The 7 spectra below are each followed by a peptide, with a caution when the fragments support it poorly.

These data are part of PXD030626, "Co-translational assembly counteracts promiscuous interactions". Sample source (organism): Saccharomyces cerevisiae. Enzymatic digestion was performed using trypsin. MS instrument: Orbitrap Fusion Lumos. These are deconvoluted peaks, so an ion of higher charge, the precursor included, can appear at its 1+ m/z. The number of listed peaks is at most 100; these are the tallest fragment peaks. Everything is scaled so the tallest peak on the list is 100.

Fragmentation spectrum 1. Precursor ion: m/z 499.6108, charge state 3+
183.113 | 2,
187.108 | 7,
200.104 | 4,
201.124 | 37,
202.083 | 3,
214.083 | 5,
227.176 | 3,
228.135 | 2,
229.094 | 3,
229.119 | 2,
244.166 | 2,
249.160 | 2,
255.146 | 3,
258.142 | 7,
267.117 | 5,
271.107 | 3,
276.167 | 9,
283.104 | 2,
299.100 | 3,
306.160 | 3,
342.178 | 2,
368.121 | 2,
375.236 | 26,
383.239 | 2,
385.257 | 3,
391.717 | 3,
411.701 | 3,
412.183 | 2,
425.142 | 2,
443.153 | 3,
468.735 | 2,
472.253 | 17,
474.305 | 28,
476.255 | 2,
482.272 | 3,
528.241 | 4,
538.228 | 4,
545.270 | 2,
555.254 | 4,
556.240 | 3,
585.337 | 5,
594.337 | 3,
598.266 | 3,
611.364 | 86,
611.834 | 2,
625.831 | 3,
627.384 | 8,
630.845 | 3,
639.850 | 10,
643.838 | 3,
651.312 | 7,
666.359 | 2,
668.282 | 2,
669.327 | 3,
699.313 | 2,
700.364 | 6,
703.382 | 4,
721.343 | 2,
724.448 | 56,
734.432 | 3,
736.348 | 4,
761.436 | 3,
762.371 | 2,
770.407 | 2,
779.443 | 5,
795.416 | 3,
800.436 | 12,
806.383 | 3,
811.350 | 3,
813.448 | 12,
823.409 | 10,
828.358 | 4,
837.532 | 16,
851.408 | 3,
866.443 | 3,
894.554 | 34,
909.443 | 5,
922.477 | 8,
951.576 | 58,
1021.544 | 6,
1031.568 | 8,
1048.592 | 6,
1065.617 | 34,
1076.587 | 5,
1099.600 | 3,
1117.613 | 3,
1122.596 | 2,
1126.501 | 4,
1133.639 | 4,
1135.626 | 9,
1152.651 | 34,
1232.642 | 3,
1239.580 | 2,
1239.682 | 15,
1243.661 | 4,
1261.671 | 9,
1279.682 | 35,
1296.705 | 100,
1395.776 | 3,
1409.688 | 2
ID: TVGSSNGGLIHVVTR, high, 99%
Protein match: DNA-directed RNA polymerase II subunit RPB1 (RPO21, P04050)
Interpreted peaks: 276.167 = y2, 375.236 = y3, 474.305 = y4, 611.364 = y5, 724.448 = y6, 837.532 = y7, 894.554 = y8, 951.576 = y9, 1065.617 = y10, 1152.651 = y11, 1239.682 = y12, 1296.705 = y13, 1395.776 = y14, 201.124 = b2, 1122.596 = b12, 594.337 = y5-NH3, 1048.592 = y10-NH3, 1135.626 = y11-NH3, 611.834 = y12-NH3^2+, 1279.682 = y13-NH3, 639.850 = y13-H2O^2+, 183.113 = b2-H2O, 528.241 = b6-H2O, 202.083 = int(SN), 227.176 = int(LI), 228.135 = int(GGL), 229.094 = int(NGG), 342.178 = int(NGGL)

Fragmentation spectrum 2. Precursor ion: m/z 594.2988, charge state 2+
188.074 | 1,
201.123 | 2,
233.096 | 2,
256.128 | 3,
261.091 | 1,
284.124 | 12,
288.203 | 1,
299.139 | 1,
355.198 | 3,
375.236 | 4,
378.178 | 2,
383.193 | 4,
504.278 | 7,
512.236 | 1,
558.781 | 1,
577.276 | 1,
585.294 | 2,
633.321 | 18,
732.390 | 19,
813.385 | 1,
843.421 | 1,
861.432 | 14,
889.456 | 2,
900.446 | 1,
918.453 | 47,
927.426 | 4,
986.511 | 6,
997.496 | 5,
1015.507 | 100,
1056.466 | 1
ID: ATPGEVEESLR, high, 99%
Protein match: Protein STE12 (STE12, P13574)
Interpreted peaks: 288.203 = y2, 375.236 = y3, 504.278 = y4, 633.321 = y5, 732.390 = y6, 861.432 = y7, 918.453 = y8, 1015.507 = y9, 558.781 = y10^2+, 843.421 = y7-H2O, 900.446 = y8-H2O, 997.496 = y9-H2O, 585.294 = precursor-H2O^2+, 201.123 = int(SL), 256.128 = int(TPG), 284.124 = int(PGE), 383.193 = int(PGEV), 512.236 = int(PGEVE)

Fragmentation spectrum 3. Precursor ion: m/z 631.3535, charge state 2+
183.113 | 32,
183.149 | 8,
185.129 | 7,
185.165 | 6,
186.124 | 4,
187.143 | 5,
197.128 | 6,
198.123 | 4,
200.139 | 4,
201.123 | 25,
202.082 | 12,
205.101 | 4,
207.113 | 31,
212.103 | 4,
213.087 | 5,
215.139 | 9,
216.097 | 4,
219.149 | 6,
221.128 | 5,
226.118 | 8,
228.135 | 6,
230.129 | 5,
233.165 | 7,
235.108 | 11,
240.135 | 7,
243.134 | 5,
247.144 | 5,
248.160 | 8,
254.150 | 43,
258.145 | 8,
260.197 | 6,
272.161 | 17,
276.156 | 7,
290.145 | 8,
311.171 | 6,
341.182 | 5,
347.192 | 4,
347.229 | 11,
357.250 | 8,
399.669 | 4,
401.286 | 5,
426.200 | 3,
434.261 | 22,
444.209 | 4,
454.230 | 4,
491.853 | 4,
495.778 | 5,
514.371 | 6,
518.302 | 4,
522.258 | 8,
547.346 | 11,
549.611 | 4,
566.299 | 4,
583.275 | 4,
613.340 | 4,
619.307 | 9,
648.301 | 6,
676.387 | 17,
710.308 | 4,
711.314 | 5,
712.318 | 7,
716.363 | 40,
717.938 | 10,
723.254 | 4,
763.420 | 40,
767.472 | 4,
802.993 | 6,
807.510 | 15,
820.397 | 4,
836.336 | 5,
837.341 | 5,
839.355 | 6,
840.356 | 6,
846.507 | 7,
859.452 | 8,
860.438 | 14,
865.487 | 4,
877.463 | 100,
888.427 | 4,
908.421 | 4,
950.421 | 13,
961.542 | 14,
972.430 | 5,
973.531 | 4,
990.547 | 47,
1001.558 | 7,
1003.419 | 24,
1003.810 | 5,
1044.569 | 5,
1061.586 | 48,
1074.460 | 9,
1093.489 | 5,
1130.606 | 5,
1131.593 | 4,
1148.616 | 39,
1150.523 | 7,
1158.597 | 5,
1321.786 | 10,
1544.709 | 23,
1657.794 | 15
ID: LSALNSEISSLK, high, 99%
Protein match: Structural maintenance of chromosomes protein 1 (SMC1, P32908)
Interpreted peaks: 260.197 = y2, 347.229 = y3, 434.261 = y4, 547.346 = y5, 676.387 = y6, 763.420 = y7, 877.463 = y8, 990.547 = y9, 495.778 = y9^2+, 1061.586 = y10, 1148.616 = y11, 201.123 = b2, 272.161 = b3, 859.452 = y8-H2O, 860.438 = y8-NH3, 1130.606 = y11-H2O, 1131.593 = y11-NH3, 566.299 = y11-NH3^2+, 183.113 = b2-H2O, 254.150 = b3-H2O, 185.129 = int(AL), 200.139 = int(LN-CO), 202.082 = int(NS), 215.139 = int(EI-CO), 228.135 = int(LN), 243.134 = int(EI), 444.209 = int(LNSE)

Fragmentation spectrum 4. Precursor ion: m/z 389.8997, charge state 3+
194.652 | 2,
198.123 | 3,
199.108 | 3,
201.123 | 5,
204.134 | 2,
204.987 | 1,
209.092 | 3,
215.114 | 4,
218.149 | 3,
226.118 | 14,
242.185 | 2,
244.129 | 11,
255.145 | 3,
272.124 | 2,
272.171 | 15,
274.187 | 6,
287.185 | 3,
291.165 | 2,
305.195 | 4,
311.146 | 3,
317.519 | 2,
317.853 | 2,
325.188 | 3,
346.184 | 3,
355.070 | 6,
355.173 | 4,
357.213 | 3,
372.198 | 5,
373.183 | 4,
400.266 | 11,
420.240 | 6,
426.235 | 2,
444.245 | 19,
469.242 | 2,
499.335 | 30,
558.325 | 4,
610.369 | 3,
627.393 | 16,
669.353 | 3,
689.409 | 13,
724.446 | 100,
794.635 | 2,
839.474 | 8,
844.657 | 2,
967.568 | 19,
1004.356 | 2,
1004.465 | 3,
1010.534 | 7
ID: SLKDPQVKPR, high, 99%
Protein match: Cytoplasmic export protein 1 (CEX1, Q12453)
Interpreted peaks: 272.171 = y2, 400.266 = y3, 499.335 = y4, 627.393 = y5, 724.446 = y6, 839.474 = y7, 420.240 = y7^2+, 967.568 = y8, 201.123 = b2, 444.245 = b4, 669.353 = b6, 255.145 = y2-NH3, 610.369 = y5-NH3, 426.235 = b4-H2O, 198.123 = int(PQ-CO), 226.118 = int(PQ), 242.185 = int(LK), 244.129 = int(KD), 325.188 = int(PQV), 357.213 = int(LKD), 469.242 = int(KDPQ)

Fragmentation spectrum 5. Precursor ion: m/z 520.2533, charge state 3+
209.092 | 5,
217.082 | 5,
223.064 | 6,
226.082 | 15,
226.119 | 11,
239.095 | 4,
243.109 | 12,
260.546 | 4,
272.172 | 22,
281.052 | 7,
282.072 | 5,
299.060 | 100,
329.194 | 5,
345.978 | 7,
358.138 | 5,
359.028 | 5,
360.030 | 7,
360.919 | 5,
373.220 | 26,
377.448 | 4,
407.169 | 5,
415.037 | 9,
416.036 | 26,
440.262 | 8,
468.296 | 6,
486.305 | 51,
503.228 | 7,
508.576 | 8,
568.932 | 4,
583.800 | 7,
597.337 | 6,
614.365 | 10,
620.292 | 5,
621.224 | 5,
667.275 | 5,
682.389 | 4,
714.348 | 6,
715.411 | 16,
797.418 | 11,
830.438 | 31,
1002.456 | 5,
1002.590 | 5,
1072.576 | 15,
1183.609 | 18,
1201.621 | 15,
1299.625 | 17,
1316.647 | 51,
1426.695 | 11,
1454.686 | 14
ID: NQDENKDTQLTPR, high, 99%
Protein match: Choline-phosphate cytidylyltransferase (PCT1, P13259)
Interpreted peaks: 272.172 = y2, 373.220 = y3, 486.305 = y4, 614.365 = y5, 715.411 = y6, 830.438 = y7, 1072.576 = y9, 1201.621 = y10, 1316.647 = y11, 243.109 = b2, 358.138 = b3, 468.296 = y4-H2O, 597.337 = y5-NH3, 1183.609 = y10-H2O, 1299.625 = y11-NH3, 1426.695 = y12-H2O, 714.348 = y12-NH3^2+, 226.082 = b2-NH3, 217.082 = int(DT)

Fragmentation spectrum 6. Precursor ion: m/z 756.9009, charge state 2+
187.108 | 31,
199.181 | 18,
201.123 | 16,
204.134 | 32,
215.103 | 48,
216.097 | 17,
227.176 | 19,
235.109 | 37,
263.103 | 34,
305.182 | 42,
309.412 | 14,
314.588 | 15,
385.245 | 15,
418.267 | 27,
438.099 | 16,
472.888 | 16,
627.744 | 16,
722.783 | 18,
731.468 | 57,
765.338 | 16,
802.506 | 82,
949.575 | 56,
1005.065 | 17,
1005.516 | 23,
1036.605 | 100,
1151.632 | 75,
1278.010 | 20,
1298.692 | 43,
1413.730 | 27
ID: VDFDSFASLLLTGK, high, 99%
Protein match: Protein SCD5 (SCD5, P34758)
Interpreted peaks: 204.134 = y2, 305.182 = y3, 418.267 = y4, 731.468 = y7, 802.506 = y8, 949.575 = y9, 1036.605 = y10, 1151.632 = y11, 1298.692 = y12, 1413.730 = y13, 215.103 = b2, 187.108 = a2, 199.181 = int(LL-CO), 201.123 = int(SL), 227.176 = int(LL), 235.109 = int(SF), 263.103 = int(DF), 385.245 = int(ASLL)

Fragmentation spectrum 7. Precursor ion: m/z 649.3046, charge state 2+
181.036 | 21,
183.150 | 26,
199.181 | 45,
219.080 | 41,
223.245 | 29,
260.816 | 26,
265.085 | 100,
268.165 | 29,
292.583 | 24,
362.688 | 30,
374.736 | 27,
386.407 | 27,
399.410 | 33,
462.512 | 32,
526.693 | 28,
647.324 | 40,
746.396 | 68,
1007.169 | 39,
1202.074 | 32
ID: M[Oxidation]ALLAMVMGVDM, medium, 80%; alternatively MALLAM[Oxidation]VMGVDM, very low, 10%
Positional isomers that this scan does not fully resolve.
Protein match: Multifunctional protein URA2 (URA2, P07259)
Interpreted peaks under the best match: 265.085 = y2, 219.080 = b2, 647.324 = b6, 746.396 = b7, 268.165 = b3-CH4SO